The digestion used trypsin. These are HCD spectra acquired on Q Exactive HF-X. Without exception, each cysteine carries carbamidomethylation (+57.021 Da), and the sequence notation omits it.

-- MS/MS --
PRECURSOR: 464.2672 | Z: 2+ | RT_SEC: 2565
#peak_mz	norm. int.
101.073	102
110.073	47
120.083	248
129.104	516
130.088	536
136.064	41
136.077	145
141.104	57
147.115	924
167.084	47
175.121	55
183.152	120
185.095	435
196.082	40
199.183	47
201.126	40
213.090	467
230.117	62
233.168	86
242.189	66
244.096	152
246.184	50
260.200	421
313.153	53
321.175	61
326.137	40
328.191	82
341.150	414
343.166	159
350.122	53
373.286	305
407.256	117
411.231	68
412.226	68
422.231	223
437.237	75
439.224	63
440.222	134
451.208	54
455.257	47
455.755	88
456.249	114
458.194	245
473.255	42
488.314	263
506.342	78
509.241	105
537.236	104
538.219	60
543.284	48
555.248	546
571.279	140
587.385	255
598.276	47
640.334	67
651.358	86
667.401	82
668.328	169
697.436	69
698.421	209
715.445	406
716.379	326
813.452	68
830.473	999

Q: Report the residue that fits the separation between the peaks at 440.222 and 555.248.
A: The match is aspartate (D): gap 115.026, residue mass 115.027.

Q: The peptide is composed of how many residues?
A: Peptide length = 8 residues.

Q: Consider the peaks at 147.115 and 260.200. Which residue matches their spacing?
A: Observed difference: 113.085. Matching residue: leucine or isoleucine (L/I). Residue mass: 113.084.

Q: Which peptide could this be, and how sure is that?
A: PDQVDILK
Estimated probability: 99%

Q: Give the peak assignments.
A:
101.073: Q immonium
129.104: y1-H2O
130.088: y1-NH3
147.115: y1
185.095: a2
213.090: b2
242.189: y2-H2O
244.096: DQ internal
260.200: y2
313.153: a3
328.191: VDI internal
341.150: b3
343.166: DQV internal
373.286: y3
412.226: a4
440.222: b4
455.257: precursor-H2O(2+)
455.755: precursor-NH3(2+)
456.249: QVDI internal
458.194: DQVD internal
488.314: y4
537.236: b5-H2O
538.219: b5-NH3
555.248: b5
587.385: y5
640.334: a6
668.328: b6
697.436: y6-H2O
698.421: y6-NH3
715.445: y6
813.452: y7-NH3
830.473: y7

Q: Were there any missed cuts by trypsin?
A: None present.

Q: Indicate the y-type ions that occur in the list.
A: y1, y2, y3, y4, y5, y6 and y7.

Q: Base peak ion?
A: The peak at m/z 830.473 is the ion y7, which here means the last 7 residues (DQVDILK), charge 1+.